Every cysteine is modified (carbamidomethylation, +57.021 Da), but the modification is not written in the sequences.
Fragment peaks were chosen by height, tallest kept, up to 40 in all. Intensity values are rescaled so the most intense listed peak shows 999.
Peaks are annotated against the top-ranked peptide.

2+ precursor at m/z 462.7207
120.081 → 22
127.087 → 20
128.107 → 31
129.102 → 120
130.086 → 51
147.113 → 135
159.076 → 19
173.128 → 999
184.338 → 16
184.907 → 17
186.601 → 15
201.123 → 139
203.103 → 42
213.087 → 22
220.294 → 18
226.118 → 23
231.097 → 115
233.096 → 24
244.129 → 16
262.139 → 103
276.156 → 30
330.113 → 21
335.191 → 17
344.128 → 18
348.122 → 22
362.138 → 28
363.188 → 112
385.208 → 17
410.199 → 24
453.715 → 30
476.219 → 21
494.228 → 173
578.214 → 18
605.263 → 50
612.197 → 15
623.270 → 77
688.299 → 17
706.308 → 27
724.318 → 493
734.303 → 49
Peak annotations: a2 (173.128), y6 (724.318), y4 (494.228), b2 (201.123), y1 (147.113), y1-H2O (129.102), TE internal (231.097), y3 (363.188), y2 (262.139), y5 (623.270), y1-NH3 (130.086), y5-H2O (605.263), TE-CO internal (203.103), precursor-H2O++ (453.715), TEM internal (362.138), y6-H2O (706.308), y7-H2O++ (410.199), MT internal (233.096), TE-H2O internal (213.087), MTD internal (348.122), MTD-H2O internal (330.113), y4-H2O (476.219), TEM-H2O internal (344.128), y2-H2O (244.129)
Shortlist: {"SLTEMTDK": "99%"}
Mods: none; Elemental formula: C37H65N9O16S; Theoretical neutral mass: 923.4270 Da; Explained intensity: 89%; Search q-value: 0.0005; Protein match: Lysosomal-trafficking regulator (LOC113497450, A0A7E5VWT8); Taxon: Trichoplusia ni

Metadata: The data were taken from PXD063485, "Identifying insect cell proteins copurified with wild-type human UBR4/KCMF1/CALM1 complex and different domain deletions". The specimen is from Trichoplusia ni. Experimental condition: strain: High Five cells; material: purified recombinant human UBR4/KCMF1/CALM1 complex with copurified insect proteins; extract: HisTrap affinity and size-exclusion purification. The peptides come from proteins digested with trypsin. Mass spectrometer: Orbitrap Exploris 480. Fragmentation method: HCD.